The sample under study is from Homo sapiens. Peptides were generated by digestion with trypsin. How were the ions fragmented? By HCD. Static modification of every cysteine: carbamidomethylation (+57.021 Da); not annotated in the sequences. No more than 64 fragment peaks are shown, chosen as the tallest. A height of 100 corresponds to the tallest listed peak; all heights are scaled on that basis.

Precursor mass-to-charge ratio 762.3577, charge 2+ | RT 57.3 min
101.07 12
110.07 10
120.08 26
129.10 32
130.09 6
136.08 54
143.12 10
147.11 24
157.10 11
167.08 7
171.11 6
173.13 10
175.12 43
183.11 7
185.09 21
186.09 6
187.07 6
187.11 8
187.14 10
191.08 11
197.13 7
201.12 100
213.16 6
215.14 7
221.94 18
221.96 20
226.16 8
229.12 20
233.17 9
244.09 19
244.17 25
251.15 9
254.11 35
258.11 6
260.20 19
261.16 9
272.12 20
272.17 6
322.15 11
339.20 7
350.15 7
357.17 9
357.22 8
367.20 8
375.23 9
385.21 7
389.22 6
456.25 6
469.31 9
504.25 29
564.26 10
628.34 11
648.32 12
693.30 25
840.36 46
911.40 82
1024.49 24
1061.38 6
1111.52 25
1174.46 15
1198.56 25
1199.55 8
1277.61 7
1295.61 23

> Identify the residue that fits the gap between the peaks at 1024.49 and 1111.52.
Measured gap 87.03 versus residue mass 87.03: a match to serine (S).

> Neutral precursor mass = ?
That works out to 1522.701 Da: (m/z − 1.00728) × 2.

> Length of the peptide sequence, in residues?
Residue count: 13.

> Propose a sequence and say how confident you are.
DIPSSIAFECTQR - good, 90%

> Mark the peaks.
201.12: a2
911.40: y7
840.36: y6
175.12: y1
254.11: int. PSS-H2O
120.08: imm(F)
1111.52: y9
1198.56: y10
693.30: y5
1024.49: y8
1295.61: y11
185.09: int. PS
229.12: b2
272.12: int. PSS
101.07: imm(Q)
157.10: int. PS-CO
564.26: y4
1277.61: y11-H2O
385.21: int. IPSS
167.08: int. PS-H2O
456.25: int. PSSIA

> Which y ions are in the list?
y1, y4, y5, y6, y7, y8, y9, y10 and y11.

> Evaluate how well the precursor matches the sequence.
m/z (calc) = 762.3616; error = -5.1 ppm.

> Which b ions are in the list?
b2.

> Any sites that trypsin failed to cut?
Count: 0.